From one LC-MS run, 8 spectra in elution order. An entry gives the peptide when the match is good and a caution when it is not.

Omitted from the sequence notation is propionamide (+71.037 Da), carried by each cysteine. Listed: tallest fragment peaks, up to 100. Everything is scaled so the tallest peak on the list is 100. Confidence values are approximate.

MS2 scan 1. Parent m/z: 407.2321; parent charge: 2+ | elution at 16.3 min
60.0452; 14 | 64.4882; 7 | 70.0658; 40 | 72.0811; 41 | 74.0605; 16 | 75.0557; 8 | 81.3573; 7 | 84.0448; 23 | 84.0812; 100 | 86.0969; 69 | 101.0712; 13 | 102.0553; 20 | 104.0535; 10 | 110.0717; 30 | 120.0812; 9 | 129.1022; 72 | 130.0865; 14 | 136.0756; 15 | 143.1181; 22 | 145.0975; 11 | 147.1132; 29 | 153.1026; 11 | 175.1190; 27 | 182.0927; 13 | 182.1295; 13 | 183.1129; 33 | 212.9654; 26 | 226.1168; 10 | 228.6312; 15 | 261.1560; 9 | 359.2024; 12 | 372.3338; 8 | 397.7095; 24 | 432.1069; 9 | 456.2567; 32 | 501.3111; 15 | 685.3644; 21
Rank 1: no confident match

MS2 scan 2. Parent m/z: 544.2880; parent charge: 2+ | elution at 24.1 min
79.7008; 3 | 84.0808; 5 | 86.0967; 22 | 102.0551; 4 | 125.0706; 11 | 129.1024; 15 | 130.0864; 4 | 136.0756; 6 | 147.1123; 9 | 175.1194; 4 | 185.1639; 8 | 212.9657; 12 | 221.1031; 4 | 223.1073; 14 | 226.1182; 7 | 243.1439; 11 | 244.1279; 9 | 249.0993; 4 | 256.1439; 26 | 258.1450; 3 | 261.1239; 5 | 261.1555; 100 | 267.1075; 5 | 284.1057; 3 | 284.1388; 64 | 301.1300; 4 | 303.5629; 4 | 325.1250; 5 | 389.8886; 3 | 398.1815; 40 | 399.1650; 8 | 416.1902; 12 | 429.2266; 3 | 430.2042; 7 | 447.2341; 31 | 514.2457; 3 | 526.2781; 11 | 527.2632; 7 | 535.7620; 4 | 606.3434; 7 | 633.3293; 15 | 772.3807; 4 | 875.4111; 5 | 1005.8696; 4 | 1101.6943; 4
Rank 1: not identified

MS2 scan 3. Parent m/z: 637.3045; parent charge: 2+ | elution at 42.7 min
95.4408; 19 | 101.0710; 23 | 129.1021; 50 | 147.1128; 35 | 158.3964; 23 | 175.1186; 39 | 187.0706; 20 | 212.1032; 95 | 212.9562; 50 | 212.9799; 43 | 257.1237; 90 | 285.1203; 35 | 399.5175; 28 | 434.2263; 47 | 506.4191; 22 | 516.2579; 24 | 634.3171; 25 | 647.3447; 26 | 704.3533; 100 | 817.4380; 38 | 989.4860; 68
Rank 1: none found

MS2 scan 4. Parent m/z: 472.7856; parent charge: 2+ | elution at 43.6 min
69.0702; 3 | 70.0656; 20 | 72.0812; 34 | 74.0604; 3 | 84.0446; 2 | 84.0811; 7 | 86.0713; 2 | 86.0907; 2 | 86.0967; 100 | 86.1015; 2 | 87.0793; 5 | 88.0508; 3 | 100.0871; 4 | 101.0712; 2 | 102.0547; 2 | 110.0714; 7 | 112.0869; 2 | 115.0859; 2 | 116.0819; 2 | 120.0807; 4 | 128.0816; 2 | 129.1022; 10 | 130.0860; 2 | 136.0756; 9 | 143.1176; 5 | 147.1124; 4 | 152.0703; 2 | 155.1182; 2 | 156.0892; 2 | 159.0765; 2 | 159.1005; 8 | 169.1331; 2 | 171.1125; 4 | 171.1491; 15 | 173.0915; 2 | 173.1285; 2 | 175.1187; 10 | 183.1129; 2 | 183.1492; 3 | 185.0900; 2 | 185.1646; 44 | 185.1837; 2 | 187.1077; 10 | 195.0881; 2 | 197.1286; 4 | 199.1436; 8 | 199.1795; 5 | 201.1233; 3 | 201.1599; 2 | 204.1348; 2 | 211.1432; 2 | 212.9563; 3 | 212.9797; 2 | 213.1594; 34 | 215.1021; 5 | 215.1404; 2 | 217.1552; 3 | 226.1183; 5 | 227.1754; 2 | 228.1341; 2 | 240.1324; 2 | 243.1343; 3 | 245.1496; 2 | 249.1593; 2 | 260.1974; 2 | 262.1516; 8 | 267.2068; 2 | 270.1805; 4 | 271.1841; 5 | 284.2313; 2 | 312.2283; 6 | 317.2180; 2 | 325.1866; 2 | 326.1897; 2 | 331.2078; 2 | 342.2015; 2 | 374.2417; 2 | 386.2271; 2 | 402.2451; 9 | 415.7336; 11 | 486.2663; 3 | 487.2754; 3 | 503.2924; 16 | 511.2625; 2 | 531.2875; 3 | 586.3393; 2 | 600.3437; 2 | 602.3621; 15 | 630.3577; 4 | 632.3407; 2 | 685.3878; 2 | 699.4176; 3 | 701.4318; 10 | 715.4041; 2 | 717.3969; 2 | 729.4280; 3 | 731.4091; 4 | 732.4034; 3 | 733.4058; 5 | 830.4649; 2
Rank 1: no reliable match

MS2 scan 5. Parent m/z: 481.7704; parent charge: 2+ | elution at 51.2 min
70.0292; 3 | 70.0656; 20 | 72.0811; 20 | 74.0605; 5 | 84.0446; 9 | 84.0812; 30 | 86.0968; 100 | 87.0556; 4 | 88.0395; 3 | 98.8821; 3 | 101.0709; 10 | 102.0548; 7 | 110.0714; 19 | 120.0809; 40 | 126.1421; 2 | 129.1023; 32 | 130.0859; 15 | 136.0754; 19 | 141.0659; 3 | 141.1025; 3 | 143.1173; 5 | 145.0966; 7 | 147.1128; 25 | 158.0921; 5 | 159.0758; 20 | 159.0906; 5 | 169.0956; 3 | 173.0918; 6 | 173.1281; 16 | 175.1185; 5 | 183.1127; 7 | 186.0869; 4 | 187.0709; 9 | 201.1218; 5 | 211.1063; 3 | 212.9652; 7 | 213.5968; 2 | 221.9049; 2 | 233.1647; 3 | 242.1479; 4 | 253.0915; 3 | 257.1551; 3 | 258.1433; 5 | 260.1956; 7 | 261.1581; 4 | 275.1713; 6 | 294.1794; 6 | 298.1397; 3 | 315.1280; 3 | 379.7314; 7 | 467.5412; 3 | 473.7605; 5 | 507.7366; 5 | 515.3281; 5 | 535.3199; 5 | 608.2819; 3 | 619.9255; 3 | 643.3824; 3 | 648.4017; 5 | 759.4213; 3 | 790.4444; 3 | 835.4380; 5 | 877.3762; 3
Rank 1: none found

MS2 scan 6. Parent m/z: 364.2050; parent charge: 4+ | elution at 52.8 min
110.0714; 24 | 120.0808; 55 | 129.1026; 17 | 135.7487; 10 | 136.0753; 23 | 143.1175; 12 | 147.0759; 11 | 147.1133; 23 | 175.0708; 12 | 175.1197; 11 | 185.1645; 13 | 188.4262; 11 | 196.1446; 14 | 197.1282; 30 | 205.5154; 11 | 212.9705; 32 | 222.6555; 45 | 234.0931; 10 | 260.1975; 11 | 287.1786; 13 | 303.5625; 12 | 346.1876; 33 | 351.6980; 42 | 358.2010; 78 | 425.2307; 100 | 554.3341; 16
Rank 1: unassigned

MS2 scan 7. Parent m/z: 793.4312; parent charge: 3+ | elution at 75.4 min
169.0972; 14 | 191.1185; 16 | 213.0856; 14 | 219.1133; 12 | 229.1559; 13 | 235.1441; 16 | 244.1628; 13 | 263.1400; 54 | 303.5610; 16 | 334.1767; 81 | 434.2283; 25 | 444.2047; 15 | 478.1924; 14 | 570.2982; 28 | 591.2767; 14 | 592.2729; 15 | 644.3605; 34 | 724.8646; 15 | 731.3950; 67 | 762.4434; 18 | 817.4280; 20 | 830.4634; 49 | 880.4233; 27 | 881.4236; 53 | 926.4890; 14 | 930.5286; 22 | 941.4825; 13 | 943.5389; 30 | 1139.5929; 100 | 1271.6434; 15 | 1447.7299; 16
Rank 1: not identified

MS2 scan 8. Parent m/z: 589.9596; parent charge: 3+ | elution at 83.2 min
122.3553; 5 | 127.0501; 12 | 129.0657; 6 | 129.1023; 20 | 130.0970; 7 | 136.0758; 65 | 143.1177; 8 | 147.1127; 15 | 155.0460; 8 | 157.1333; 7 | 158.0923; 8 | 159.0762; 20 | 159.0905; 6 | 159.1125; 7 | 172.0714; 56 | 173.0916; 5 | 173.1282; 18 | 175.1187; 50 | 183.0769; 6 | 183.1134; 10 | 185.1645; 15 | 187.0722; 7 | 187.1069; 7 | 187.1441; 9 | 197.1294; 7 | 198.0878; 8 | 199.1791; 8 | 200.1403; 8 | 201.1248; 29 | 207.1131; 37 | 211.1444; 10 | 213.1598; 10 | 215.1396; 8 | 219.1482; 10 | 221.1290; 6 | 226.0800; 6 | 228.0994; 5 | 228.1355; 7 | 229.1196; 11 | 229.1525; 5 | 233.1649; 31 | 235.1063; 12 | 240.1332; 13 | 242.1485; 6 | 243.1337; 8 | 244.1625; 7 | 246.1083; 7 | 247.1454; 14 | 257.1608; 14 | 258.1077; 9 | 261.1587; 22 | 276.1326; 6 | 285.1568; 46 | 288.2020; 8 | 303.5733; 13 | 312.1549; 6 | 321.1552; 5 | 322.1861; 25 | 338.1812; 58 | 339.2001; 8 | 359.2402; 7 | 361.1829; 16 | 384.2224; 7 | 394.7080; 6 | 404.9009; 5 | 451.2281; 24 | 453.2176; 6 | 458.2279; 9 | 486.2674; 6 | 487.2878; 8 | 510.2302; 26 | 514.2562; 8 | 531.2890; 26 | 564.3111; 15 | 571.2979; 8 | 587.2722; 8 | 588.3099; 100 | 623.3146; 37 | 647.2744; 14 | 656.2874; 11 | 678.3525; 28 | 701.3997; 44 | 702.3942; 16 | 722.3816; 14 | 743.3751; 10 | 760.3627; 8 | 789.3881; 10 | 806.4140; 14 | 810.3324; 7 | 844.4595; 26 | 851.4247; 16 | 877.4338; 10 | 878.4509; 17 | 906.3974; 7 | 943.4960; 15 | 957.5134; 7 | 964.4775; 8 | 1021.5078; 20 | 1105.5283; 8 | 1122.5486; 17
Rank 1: no reliable match
Several fragments fit a peptide of similar m/z: GNLVFLTGSAQNIEFR/3 at m/z 589.31, with b2 172.0714, y1 175.1187, b3 285.1568, y2 322.1861, b4 384.2224, y3 451.2281, b5 531.2890, y4 564.3111, y5 678.3525, y6 806.4140, y9 1021.5078, y10 1122.5486

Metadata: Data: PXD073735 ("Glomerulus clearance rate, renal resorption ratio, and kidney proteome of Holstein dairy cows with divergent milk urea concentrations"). The sample was taken from Bos taurus. Sample conditions: strain: German Holstein; material: kidney cortex and medulla; medium: total mixed ration, 15% crude protein. Peptides were produced with trypsin as the protease. These spectra were measured on Q Exactive HF.